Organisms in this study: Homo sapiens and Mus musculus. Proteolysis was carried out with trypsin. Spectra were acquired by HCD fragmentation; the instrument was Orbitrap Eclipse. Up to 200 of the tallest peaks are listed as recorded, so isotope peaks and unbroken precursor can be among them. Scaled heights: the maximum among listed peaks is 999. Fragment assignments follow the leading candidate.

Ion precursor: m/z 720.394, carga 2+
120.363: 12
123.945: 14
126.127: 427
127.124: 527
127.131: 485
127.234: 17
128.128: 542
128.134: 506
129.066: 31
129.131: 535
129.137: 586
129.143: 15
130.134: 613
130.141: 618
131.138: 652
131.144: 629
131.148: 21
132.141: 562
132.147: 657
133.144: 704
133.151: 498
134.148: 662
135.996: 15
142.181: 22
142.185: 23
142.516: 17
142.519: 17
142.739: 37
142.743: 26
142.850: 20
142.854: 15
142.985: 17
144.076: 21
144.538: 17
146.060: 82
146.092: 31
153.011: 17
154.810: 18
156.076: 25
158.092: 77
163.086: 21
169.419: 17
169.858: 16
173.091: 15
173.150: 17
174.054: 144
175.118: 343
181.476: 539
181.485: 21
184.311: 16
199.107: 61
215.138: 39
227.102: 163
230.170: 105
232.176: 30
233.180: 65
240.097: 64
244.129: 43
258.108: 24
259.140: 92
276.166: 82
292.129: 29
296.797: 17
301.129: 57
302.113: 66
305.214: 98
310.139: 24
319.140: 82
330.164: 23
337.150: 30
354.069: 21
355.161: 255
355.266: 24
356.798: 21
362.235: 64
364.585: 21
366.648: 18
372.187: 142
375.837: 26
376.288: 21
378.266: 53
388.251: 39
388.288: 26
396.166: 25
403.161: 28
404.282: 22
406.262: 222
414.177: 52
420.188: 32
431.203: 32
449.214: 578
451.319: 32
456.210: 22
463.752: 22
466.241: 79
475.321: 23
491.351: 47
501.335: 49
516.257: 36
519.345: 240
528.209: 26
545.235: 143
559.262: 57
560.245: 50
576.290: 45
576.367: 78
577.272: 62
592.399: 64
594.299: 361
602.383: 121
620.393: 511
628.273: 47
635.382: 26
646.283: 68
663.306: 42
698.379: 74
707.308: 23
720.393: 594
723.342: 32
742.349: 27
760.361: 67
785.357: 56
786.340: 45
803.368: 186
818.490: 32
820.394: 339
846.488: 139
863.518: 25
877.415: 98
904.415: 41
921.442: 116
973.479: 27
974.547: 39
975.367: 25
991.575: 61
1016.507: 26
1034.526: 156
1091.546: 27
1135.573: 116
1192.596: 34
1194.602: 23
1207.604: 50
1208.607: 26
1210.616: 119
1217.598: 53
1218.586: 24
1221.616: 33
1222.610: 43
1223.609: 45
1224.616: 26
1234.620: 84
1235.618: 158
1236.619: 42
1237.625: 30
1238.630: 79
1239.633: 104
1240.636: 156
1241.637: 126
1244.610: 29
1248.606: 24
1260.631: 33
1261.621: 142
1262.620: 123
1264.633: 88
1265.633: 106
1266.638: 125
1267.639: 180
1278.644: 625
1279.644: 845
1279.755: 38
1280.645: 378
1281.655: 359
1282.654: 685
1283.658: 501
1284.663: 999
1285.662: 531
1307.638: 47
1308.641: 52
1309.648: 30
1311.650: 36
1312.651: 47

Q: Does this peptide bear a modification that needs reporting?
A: Yes: a TMTpro tag on the N-terminus and oxidation to kynurenine on W7.

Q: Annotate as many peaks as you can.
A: 175.12 -> y1 | 276.17 -> y2 | 466.24 -> y3 | 594.30 -> y4 | 723.34 -> y5 | 820.39 -> y6 | 921.44 -> y7 | 1034.53 -> y8 | 406.26 -> b1 | 519.35 -> b2 | 620.39 -> b3 | 846.49 -> b5 | 974.55 -> b6 | 158.09 -> y1-NH3 | 259.14 -> y2-NH3 | 449.21 -> y3-NH3 | 576.29 -> y4-H2O | 577.27 -> y4-NH3 | 803.37 -> y6-NH3 | 904.42 -> y7-NH3 | 1016.51 -> y8-H2O | 501.34 -> b2-H2O | 602.38 -> b3-H2O | 378.27 -> a1 | 491.35 -> a2 | 592.40 -> a3 | 818.49 -> a5 | 720.39 -> precursor++ | 337.15 -> int(PEQ-H2O) | 355.16 -> int(PEQ) | 420.19 -> int(QW[Trp->Kynurenin]T) | 456.21 -> int(TPEQ) | 545.24 -> int(PEQW[Trp->Kynurenin]) | 646.28 -> int(PEQW[Trp->Kynurenin]T) | 305.21 -> intact tag | 126.13 -> reporter ion | 127.12 -> reporter ion | 127.13 -> reporter ion | 128.13 -> reporter ion | 128.13 -> reporter ion | 129.13 -> reporter ion | 129.14 -> reporter ion | 129.14 -> reporter ion | 130.13 -> reporter ion | 130.14 -> reporter ion | 131.14 -> reporter ion | 131.14 -> reporter ion | 131.15 -> reporter ion | 132.14 -> reporter ion | 132.15 -> reporter ion | 133.14 -> reporter ion | 133.15 -> reporter ion | 134.15 -> reporter ion

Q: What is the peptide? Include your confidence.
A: [TMTpro]-TLTPEQW[Trp->Kynurenin]TR
Match confidence: 90%